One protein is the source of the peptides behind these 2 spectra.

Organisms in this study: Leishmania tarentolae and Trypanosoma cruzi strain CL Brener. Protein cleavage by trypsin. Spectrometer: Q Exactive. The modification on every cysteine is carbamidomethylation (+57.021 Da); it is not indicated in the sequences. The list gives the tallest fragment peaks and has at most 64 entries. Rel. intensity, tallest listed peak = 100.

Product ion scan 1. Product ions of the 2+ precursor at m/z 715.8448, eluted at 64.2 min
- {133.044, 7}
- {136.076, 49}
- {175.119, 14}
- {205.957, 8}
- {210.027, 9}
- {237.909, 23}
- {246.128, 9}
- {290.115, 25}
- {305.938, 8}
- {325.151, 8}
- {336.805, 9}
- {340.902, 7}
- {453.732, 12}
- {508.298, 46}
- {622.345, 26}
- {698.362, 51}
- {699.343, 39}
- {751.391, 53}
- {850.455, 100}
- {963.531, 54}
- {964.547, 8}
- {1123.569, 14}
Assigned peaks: y1 = 175.119 | y4 = 508.298 | y5 = 622.345 | y6 = 751.391 | y7 = 850.455 | y8 = 963.531 | y9 = 1123.569 | b3-H2O = 290.115 | Imm-C(cam) = 133.044 | Imm-Y = 136.076
Matches:
  GSYCIVENPHVR, almost certain, 99%

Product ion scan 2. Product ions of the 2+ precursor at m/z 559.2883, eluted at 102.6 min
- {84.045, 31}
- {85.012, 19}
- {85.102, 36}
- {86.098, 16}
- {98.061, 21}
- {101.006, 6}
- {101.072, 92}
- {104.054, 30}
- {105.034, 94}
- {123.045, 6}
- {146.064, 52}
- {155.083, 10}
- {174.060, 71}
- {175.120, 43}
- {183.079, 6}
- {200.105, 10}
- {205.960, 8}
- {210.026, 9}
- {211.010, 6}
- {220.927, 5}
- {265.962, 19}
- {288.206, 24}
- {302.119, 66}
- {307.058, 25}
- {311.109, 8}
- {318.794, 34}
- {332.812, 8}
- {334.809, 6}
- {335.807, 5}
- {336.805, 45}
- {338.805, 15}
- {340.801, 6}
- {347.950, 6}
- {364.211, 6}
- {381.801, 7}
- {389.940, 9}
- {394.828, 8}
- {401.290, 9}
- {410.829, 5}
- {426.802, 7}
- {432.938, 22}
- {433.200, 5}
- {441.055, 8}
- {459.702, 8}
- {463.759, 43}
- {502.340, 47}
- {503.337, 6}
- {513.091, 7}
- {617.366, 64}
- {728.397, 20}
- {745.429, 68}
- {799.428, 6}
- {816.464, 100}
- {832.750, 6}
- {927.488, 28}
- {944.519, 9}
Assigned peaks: y1 = 175.120 | y2 = 288.206 | y3 = 401.290 | y4 = 502.340 | y5 = 617.366 | y6 = 745.429 | y7 = 816.464 | y8 = 944.519 | b1 = 174.060 | b2 = 302.119 | y6-NH3 = 728.397 | y6-H2O++ = 364.211 | y8-NH3 = 927.488 | y8-H2O++ = 463.759 | a1 = 146.064 | int. QA = 200.105 | Imm-Q-NH3 = 84.045 | Imm-L/I = 86.098 | Imm-Q = 101.072 | Imm-M = 104.054
Matches:
  [Acetyl]-MQAQDTLLR, almost certain, 99%

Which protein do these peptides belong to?
Major vault protein (Tc00.1047053507641.160, Q4DYQ9, Trypanosoma cruzi).

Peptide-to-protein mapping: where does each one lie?
MQAQDTLLR (1-9), GSYCIVENPHVR (56-67).

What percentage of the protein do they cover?
Coverage 2% (21/860 residues).